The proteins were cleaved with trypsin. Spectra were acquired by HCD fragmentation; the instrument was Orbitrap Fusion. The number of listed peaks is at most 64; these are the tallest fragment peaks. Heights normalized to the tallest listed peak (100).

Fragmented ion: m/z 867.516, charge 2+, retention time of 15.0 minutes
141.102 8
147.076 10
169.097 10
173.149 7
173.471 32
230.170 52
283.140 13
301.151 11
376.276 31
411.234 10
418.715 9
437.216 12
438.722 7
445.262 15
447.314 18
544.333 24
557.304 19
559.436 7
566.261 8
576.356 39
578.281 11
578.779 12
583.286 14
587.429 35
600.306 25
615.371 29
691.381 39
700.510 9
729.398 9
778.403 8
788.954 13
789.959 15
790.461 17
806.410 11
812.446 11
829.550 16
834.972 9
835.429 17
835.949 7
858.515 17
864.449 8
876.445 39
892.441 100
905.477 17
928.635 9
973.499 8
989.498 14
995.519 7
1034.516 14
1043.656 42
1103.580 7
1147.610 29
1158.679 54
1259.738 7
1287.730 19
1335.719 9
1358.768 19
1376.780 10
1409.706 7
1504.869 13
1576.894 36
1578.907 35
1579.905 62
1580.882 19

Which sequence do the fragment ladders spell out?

The neutral mass calculated from the precursor m/z 867.516 and charge 2+ is 1733.017 Da.

y ions read from the C-terminal end; the starting point is water plus a proton (19.018):
y1 376.276: +357.258 = K(+229.16)
y2 447.314: +71.038 = A
y3 576.356: +129.042 = E
y4 691.381: +115.025 = D
y5 806.410: +115.029 = D
y6 905.477: +99.067 = V
y7 1034.516: +129.039 = E
y8 1147.610: +113.094 = L/I
Interval from the last y ion to the full peptide (MH+): 586.41 = K(+229.16) with the terminal +229.16

b ions in order from the N-terminus, measured from a proton (1.007):
b1 587.429: +586.422 = K(+229.16) with the terminal +229.16
b2 700.510: +113.081 = L/I
b3 829.550: +129.040 = E
b4 928.635: +99.085 = V
b5 1043.656: +115.021 = D
b6 1158.679: +115.023 = D
b7 1287.730: +129.051 = E
b8 1358.768: +71.038 = A
Difference between MH+ less water and the last b ion: 357.25 = K(+229.16)

The matched peptide reads [+229.1629]-K[+229.1629]LEVDDEAK[+229.1629] and has a calculated mass of 1733.018 Da. The masses do not tell L from I, so that choice is not read from the ladders.

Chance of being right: 99%
Fragment annotation: {"1158.679": "b6", "230.170": "tag ion", "1043.656": "b5", "691.381": "y4", "576.356": "y3", "587.429": "b1", "376.276": "y1", "1147.610": "y8", "1287.730": "b7", "1358.768": "b8", "447.314": "y2", "858.515": "precursor-H2O²⁺", "905.477": "y6", "829.550": "b3", "1034.516": "y7", "806.410": "y5", "700.510": "b2", "928.635": "b4", "559.436": "a1"}